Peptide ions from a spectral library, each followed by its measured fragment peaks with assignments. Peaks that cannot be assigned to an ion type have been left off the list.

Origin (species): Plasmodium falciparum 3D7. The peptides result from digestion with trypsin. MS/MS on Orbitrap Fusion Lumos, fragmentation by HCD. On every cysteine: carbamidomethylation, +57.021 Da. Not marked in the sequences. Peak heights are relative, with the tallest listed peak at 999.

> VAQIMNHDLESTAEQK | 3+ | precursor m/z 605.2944
BEGIN PEAKS
[143.118] 999 = a2
[101.071] 730 = imm(Q)
[171.113] 538 = b2
[200.103] 432 = int AQ
[258.145] 383 = y2-NH3
[275.171] 369 = y2
[579.275] 346 = y10 2+
[663.332] 330 = y6
[129.102] 320 = y1-H2O
[299.171] 311 = b3
[1020.487] 278 = y9
[147.113] 277 = y1
[857.906] 274 = y15 2+
[758.363] 260 = y13 2+
[813.878] 250 = y14-NH3 2+
[701.819] 241 = y12 2+
[257.161] 222 = y2-H2O
[110.071] 212 = imm(H)
[475.251] 192 = y4
[214.155] 186 = int QI-CO
[102.055] 173 = imm(E)
[792.371] 168 = y7
[404.215] 159 = y3
[1271.567] 132 = y11
[313.188] 126 = int AQI
[813.388] 118 = y14-H2O 2+
[905.466] 109 = y8
[386.202] 107 = y3-H2O
[822.399] 107 = y14 2+
[1157.530] 100 = y10
[1402.621] 97 = y12
[636.301] 95 = y11 2+
[576.291] 91 = y5
[104.053] 83 = imm(M)
[1515.718] 78 = y13
[749.851] 77 = y13-NH3 2+
[242.150] 76 = int QI
[201.087] 74 = int AE
[173.094] 72 = int TA
[258.108] 67 = int EQ
[130.086] 66 = y1-NH3
[693.313] 61 = y12-NH3 2+
END PEAKS
ID confidence: 0.99